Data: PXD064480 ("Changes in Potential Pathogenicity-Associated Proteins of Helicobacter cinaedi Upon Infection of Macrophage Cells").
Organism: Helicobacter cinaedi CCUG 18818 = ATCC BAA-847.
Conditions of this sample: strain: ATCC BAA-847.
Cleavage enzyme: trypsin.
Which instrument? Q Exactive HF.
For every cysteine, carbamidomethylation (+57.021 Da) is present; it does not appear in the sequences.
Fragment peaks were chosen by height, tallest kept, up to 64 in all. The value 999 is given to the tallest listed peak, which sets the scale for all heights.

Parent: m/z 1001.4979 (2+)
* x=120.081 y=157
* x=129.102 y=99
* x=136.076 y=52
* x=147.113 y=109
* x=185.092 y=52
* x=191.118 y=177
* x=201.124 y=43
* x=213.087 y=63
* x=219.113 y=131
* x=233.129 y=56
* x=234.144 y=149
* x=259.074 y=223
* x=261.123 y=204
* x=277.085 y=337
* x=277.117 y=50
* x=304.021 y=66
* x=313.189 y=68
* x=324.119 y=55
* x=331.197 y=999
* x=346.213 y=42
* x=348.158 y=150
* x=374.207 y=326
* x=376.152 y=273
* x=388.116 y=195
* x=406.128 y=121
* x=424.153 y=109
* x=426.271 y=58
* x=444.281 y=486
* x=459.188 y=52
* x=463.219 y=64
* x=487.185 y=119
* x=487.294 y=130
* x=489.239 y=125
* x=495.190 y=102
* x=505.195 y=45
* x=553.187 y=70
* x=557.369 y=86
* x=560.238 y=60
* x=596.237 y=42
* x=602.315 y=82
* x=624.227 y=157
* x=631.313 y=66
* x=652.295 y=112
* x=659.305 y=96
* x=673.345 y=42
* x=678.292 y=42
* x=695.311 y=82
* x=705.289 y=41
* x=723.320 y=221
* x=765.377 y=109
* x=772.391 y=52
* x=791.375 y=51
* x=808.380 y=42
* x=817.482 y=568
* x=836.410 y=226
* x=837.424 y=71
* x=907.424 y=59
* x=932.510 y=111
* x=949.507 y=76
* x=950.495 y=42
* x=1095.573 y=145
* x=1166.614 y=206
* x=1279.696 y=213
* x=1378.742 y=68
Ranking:
1. AFEM(ox)EVLAYDPYILPSK: very strong
Mods: oxidation on M4 | Monoisotopic mass: 2000.9805 Da | Precursor error: +0.4 ppm | Bond coverage: 14 of 16 | From protein: D-3-phosphoglycerate dehydrogenase (serA, A0AAI8MLS1) | Protein's organism: Helicobacter cinaedi
Identified fragments: imm(F) = 120.08, y1-H2O = 129.10, imm(Y) = 136.08, y1 = 147.11, internal-PS = 185.09, a2 = 191.12, internal-DP = 213.09, b2 = 219.11, internal-PY-CO = 233.13, y2 = 234.14, internal-EM(ox)-H2O = 259.07, internal-PY = 261.12, internal-EM(ox) = 277.09, internal-FE = 277.12, y3-H2O = 313.19, y3 = 331.20, b3 = 348.16, internal-PYI = 374.21, internal-M(ox)EV = 376.15, internal-EM(ox)E-H2O = 388.12, internal-EM(ox)E = 406.13, internal-FEM(ox) = 424.15, y4-H2O = 426.27, y4 = 444.28, internal-LAYD = 463.22, internal-PYIL = 487.29, internal-M(ox)EVL = 489.24, b4 = 495.19, internal-EM(ox)EV = 505.20, y5 = 557.37, b5-CH4SO = 560.24, a5 = 596.24, b5 = 624.23, b6-CH4SO = 659.31, b6-H2O = 705.29, b7-CH4SO = 772.39, y7 = 817.48, b8 = 907.42, y8 = 932.51, y9 = 1095.57, y10 = 1166.61, y11 = 1279.70